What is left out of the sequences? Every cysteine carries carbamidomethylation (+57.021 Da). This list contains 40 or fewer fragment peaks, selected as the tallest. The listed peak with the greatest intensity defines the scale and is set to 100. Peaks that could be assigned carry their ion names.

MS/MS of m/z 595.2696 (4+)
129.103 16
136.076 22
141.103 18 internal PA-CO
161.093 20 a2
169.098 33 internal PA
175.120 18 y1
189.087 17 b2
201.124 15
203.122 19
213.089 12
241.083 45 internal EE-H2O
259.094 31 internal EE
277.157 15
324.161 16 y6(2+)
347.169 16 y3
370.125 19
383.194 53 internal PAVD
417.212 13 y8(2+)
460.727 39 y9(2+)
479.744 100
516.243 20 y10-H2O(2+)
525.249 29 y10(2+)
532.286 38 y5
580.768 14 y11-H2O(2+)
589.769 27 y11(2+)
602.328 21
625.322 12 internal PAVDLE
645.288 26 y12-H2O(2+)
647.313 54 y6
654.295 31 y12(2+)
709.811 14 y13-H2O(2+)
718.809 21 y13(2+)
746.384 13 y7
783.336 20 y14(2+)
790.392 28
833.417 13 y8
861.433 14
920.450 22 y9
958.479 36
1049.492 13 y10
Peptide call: TSPAVDLEEEEEESSVDGKGDR, very strong
PTMs: none
Monoisotopic mass: 2377.0405 Da
Error: +3.7 ppm
Share of listed intensity explained: 68%
Source protein: Pleckstrin homology domain-containing family G member 5 (PLEKHG5, O94827)
Organism: Homo sapiens
Precursor neutral mass: 2377.049 Da
Residues whose order the peaks leave open: T1-S2, P3-E8, G18-K19, G20-D21

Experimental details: The origin of the sample is Homo sapiens. The protease used was trypsin. Fragmentation was done with HCD.